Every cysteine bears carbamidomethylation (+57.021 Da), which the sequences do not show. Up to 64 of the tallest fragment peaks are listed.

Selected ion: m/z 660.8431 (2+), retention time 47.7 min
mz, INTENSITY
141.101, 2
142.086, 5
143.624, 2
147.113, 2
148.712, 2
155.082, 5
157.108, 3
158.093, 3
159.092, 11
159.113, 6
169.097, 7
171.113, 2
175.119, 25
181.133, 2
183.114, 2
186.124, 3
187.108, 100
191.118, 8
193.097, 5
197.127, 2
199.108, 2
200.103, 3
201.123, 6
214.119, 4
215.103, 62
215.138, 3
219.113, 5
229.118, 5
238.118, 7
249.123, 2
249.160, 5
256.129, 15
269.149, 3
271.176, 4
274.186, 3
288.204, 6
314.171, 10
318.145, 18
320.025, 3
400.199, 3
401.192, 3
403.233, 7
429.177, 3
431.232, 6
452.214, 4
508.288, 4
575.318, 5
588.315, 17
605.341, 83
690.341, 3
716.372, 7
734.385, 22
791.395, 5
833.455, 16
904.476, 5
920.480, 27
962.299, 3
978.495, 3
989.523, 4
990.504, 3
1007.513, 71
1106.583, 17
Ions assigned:
mz,ion
175.119,y(1)
288.204,y(2)
508.288,y(4)
605.341,y(5)
734.385,y(6)
833.455,y(7)
920.480,y(8)
1007.513,y(9)
1106.583,y(10)
215.103,b(2)
314.171,b(3)
157.108,y(1)-H2O
158.093,y(1)-NH3
271.176,y(2)-NH3
588.315,y(5)-NH3
716.372,y(6)-H2O
187.108,a(2)
155.082,int. PG
201.123,int. VE-CO
229.118,int. VE
318.145,int. PGY
431.232,int. PGYL
Candidate: DVVSSVEPGYLR [high]
Modifications: none; Explained intensity: 75%; Source protein: Aromatic-L-amino-acid decarboxylase (MMYC01_203608, A0A175W9X4); Species: Madurella mycetomatis; Residues whose order the peaks leave open: D1-V2, G9-Y10

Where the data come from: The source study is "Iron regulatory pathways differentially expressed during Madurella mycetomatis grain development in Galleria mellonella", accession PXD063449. In terms of species, the sample is from Madurella mycetomatis. Experimental condition: strain: MM55; material: mycelia; treatment: iron limitation; time: 7 days; medium: iron-deplete yeast nitrogen base with glucose and glutamine, pH 6.5; extract: SDS lysate, FASP tryptic digest. Digestion: trypsin. Acquired on Q Exactive with HCD.